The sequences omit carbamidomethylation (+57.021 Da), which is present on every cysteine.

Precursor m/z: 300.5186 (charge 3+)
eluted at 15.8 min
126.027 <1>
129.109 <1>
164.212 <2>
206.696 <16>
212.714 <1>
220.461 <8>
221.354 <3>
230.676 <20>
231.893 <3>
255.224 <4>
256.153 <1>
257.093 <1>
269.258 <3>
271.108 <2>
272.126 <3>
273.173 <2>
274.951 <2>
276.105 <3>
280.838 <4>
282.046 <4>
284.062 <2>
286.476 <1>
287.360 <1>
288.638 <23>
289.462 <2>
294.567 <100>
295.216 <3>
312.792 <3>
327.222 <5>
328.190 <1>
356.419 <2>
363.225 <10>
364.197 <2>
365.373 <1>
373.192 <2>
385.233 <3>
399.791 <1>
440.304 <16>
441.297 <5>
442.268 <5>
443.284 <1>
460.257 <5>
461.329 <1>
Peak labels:
272.126	y(2)-H2O
327.222	b(3)
363.225	b(7)^2
440.304	b(4)
460.257	y(4)
Assignment: AVRIVADR
P(correct): 90%
Chemical formula: C38H70N14O11
Precursor error: -1.0 ppm
Intensity explained: 14%
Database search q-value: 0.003
Stretches of unproven order: A1-R3, V5-D7

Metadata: The protein sample was treated with trypsin for digestion. Acquired on LTQ Orbitrap Elite with CID.